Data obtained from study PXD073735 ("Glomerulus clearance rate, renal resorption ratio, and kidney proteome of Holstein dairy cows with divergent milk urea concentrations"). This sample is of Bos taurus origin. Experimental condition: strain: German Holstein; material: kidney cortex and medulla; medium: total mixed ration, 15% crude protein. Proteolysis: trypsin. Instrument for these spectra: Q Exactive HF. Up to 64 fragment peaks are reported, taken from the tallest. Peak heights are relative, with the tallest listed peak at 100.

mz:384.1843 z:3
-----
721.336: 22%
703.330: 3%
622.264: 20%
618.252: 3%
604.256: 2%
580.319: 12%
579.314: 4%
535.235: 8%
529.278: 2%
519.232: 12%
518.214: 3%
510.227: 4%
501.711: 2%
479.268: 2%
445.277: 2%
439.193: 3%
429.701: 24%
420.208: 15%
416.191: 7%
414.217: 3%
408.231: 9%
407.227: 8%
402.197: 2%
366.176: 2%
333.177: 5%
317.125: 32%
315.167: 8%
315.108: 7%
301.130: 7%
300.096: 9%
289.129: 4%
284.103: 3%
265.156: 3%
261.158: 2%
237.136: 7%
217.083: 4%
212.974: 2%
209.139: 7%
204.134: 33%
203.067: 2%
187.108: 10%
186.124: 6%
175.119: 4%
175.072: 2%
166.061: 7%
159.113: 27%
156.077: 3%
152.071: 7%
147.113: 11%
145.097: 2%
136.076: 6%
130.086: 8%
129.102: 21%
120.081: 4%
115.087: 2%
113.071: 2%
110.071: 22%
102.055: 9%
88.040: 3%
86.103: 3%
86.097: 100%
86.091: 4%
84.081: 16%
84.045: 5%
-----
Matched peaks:
  147.113 y1 +K
  204.134 y2 +G
  333.177 y3 +E
  420.208 y4 +S
  535.235 y5 +D
  622.264 y6 +S
  721.336 y7 +V
  519.232 y9++ +YH(ox)
  529.278 b4
  366.176 b6++ +SD
  129.102 y1-H2O
  130.086 y1-NH3
  186.124 y2-H2O
  187.108 y2-NH3
  315.167 y3-H2O
  402.197 y4-H2O
  518.214 y5-NH3
  604.256 y6-H2O
  703.330 y7-H2O
  510.227 y9-H2O++
  175.072 int(SD-CO)
  203.067 int(SD)
  217.083 int(SE)
  289.129 int(YH(ox)-CO)
  317.125 int(YH(ox))
  416.191 int(YH(ox)V)
  84.045 E-H2O immonium
  84.081 K-NH3 immonium
  86.097 L/I immonium
  88.040 D immonium
  102.055 E immonium
  110.071 H immonium
  136.076 Y immonium
Top candidate: LYH(ox)VSDSEGK
Reliability: 50%
Other candidates: another sequence or form (50%)
Neutral mass: 1149.531 Da